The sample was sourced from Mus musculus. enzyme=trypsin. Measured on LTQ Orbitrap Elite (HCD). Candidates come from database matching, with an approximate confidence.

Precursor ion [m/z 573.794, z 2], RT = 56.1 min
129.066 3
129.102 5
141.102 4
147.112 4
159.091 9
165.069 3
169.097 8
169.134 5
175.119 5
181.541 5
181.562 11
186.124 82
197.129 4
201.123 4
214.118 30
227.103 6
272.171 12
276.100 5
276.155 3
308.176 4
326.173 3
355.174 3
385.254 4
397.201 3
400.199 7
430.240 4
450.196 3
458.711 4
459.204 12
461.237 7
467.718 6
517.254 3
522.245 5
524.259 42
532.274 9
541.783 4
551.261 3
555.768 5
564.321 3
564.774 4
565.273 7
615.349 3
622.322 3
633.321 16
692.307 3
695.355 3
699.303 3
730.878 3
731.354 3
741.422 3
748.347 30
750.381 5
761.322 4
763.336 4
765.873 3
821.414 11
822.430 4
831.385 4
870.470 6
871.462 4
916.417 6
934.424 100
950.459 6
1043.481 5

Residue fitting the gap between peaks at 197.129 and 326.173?
Spacing 129.044 -> glutamate (E), residue mass 129.043.

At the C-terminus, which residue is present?
Lysine (K).

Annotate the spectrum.
147.11 → y1
276.16 → y2
622.32 → y6
750.38 → y8
821.41 → y9
950.46 → y10
524.26 → y11^2
197.13 → b2
326.17 → b3
397.20 → b4
129.10 → y1-H2O
169.13 → a2
565.27 → p-NH3^2

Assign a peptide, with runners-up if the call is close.
* VPEAGAFGAAEK (0.99)

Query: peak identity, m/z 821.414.
m/z 821.414 is assigned as y9, that is, the last 9 residues (AGAFGAAEK), charge 1+.

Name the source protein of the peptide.
TNFAIP3-interacting protein 1 (Tnip1, Q9WUU8), residues 303 to 314.